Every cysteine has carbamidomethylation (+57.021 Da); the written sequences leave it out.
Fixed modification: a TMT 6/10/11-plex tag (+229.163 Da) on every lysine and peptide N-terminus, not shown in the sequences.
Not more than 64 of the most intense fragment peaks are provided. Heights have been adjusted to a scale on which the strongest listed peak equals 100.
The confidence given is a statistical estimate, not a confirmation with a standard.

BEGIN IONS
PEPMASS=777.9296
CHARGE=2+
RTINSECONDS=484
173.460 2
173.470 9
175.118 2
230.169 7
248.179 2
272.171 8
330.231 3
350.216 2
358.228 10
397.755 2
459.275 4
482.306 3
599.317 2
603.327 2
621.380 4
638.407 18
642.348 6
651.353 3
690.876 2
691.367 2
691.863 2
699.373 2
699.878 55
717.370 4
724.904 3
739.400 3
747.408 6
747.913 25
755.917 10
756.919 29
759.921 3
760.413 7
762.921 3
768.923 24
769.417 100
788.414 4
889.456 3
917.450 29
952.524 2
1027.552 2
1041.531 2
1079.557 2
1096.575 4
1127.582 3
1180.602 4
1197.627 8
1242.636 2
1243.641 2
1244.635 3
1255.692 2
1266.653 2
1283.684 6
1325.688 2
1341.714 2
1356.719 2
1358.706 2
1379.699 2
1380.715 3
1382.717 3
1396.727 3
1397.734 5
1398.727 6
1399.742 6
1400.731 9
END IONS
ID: QTGSNAEPLRPR
Match confidence: very high
Calculated monoisotopic mass: 1553.8477 Da | Precursor mass error: -2.0 ppm | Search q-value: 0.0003 | Protein's organism: Chaetomium thermophilum | Measured neutral mass: 1553.845 Da | Order not fixed by the main ion series: G3-S4, P8-L9
Annotated peaks: 175.12 -> y1, 230.17 -> whole tag, 272.17 -> y2, 330.23 -> a1, 358.23 -> b1, 459.28 -> b2, 599.32 -> y11^2, 603.33 -> b4, 621.38 -> y5-NH3, 638.41 -> y5, 642.35 -> b10^2, 690.88 -> b11^2, 717.37 -> b5, 760.41 -> a6, 768.92 -> prec-H2O^2, 769.42 -> prec-NH3^2, 788.41 -> b6, 889.46 -> a7, 917.45 -> b7, 952.52 -> y8, 1079.56 -> y10-NH3, 1096.58 -> y10, 1127.58 -> b9, 1180.60 -> y11-NH3, 1197.63 -> y11, 1255.69 -> a10, 1266.65 -> b10-NH3, 1283.68 -> b10

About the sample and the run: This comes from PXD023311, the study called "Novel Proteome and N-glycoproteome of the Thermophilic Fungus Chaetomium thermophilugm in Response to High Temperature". The sample was sourced from Thermochaetoides thermophila. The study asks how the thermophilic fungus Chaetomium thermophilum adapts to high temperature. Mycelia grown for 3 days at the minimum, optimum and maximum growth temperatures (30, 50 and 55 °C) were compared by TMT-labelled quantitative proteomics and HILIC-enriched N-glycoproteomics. The peptides result from digestion with trypsin. Setup: Q Exactive Plus, HCD.